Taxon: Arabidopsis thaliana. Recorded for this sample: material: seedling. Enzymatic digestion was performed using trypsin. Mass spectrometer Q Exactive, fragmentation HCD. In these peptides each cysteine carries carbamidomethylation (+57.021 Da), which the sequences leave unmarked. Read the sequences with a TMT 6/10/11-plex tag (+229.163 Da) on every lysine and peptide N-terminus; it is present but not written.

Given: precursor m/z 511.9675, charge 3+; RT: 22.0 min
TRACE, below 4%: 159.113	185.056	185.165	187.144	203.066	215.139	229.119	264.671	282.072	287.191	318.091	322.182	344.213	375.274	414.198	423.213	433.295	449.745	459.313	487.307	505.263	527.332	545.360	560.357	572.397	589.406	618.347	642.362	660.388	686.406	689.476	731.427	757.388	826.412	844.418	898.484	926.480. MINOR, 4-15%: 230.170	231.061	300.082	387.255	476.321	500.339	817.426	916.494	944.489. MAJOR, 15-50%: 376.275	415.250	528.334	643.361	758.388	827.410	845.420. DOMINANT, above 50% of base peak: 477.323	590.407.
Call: GGAIDDSVITK - 99%
Modified residues: only the fixed ones
Intensity explained: 91%
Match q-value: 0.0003
Neutral mass: 1532.881 Da
Residues the ladder does not order: none
Ion assignments: {"internal DS-H2O": 185.056, "internal IT-CO": 187.144, "internal DS": 203.066, "internal IT": 215.139, "internal ID": 229.119, "intact tag": 230.170, "internal DD": 231.061, "b1": 287.191, "internal DDS-H2O": 300.082, "internal DDS": 318.091, "b2": 344.213, "y1": 376.275, "a3": 387.255, "b3": 415.250, "y2-H2O": 459.313, "y2": 477.323, "a4": 500.339, "b4": 528.334, "y3-H2O": 572.397, "y3": 590.407, "b5": 643.361, "y4": 689.476, "b6": 758.388, "a7": 817.426, "b7-H2O": 827.410, "b7": 845.420, "a8": 916.494, "b8-H2O": 926.480, "b8": 944.489}